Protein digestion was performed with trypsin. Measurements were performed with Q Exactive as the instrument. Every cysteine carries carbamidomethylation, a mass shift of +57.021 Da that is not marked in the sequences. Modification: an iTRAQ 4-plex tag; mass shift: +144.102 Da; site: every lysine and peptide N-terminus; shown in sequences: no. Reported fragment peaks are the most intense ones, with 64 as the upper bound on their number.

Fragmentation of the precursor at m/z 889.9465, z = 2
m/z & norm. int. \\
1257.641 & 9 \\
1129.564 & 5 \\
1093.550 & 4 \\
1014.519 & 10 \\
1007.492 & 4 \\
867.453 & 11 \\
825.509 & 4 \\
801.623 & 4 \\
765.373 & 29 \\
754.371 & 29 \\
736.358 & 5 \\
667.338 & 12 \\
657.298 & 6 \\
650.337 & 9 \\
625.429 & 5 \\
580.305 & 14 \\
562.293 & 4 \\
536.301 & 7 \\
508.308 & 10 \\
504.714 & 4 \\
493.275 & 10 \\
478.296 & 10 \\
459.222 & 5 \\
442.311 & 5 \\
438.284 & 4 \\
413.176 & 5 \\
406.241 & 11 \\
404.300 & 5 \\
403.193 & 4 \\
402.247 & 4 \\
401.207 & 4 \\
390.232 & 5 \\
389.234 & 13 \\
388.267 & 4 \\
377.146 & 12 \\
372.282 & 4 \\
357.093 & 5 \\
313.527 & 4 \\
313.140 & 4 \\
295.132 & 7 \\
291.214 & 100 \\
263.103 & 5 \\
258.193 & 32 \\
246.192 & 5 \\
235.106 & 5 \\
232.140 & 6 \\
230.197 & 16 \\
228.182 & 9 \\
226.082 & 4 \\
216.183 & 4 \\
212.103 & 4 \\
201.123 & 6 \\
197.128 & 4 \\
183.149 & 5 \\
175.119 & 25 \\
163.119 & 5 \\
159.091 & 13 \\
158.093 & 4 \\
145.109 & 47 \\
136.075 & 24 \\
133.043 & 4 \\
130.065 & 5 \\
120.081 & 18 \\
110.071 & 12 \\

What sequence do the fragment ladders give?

The precursor's neutral mass is 1777.878 Da, given m/z 889.9465 and charge 2+.

From the C-terminus, the y series, with water plus one proton (19.018) as its origin:
y1 291.214: +272.196 = K(+144.10)
y2 406.241: +115.027 = D
y3 493.275: +87.034 = S
y4 580.305: +87.030 = S
y5 667.338: +87.033 = S
y6 754.371: +87.033 = S
y7 867.453: +113.082 = L/I
y8 1014.519: +147.066 = F
How far from the last y ion to MH+? 764.37 = a gap (residues unknown)

The b series goes from the N-terminus, and its starting value is a proton (1.007):
b1 258.193: +257.186 = L/I with the terminal +144.10
b2 389.234: +131.041 = M
b3 536.301: +147.067 = F
b4 650.337: +114.036 = N
b5 765.373: +115.036 = D

Result: LMFNDFLSSSSDK, 1777.880 Da (calculated). The ladders do not distinguish L from I.

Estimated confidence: 0.99
Fragment ions: 291.21: y1; 145.11: intact tag; 258.19: b1; 754.37: y6; 765.37: b5; 120.08: imm. F; 230.20: a1; 580.31: y4; 389.23: b2; 667.34: y5; 377.15: int(FND); 406.24: y2; 867.45: y7; 508.31: a3; 493.28: y3; 1014.52: y8; 650.34: b4; 536.30: b3; 201.12: int(LS); 736.36: y6-H2O; 235.11: int(DF-CO); 263.10: int(DF); 562.29: y4-H2O